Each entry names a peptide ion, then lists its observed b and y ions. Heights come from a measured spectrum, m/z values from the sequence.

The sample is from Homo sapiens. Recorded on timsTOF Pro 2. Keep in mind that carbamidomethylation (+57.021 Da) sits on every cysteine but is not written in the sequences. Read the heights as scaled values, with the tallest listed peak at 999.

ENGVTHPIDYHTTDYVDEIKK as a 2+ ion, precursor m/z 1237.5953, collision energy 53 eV
388.292	999	y3
632.361	659	y5
638.289	519	b6
894.493	688	y7
963.453	94	b9
1110.568	999	y9

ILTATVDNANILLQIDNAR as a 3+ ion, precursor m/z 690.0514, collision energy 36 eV
360.199	445	y3
475.226	280	y4
588.310	320	y5
599.376	317	b6
716.369	999	y6
829.453	399	y7
899.483	118	b9
942.537	280	y8
1013.526	303	b10
1055.621	133	y9
1126.610	280	b11
1169.664	162	y10
1352.778	44	b13
1354.744	312	y12

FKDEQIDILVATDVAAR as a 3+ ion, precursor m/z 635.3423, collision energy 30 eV
416.262	999	y4
531.289	361	y5
632.336	312	y6
703.373	503	y7
802.442	383	y8
876.410	638	b7
989.494	411	b8

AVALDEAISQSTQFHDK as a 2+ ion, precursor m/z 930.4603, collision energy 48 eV
242.150	999	b3
355.234	500	b4
399.199	435	y3
470.261	746	b5
546.267	364	y4
599.304	282	b6
670.341	570	b7
674.326	317	y5
775.373	306	y6
783.425	652	b8
862.405	370	y7
990.464	335	y8
1077.496	611	y9
1190.580	59	y10
1261.617	294	y11
1314.654	441	b13
1689.808	129	y15

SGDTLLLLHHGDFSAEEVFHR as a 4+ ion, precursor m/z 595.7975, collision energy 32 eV
260.088	314	b3
312.178	999	y2
361.135	319	b4
408.704	114	y6++
459.246	341	y3
474.219	327	b5
475.769	48	b9++
558.315	227	y4
618.786	223	y10++
630.323	295	b12++
647.297	314	y11++
687.357	148	y5
700.388	242	b7
715.826	399	y12++
784.355	232	y13++
813.472	174	b8
816.400	370	y6
840.898	290	y14++
887.437	213	y7
897.440	131	y15++
950.531	126	b9
953.982	307	y16++
974.469	208	y8
1121.537	194	y9
1236.564	123	y10
1293.586	261	y11
1430.645	218	y12

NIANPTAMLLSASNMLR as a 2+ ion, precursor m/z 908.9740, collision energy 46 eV
228.134	257	b2
299.171	602	b3
413.214	567	b4
510.267	109	b5
611.315	494	b6
620.318	268	y5
682.352	276	b7
691.356	505	y6
778.388	591	y7
813.392	233	b8
891.472	435	y8
926.476	307	b9
1004.556	999	y9
1135.596	295	y10
1206.633	105	y11
1404.734	291	y13

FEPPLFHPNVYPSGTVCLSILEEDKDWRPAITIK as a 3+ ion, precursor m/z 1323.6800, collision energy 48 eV
614.364	999	y10++
642.419	317	y6
731.376	63	b6
868.435	570	b7
1028.504	654	b18++
1099.626	682	y9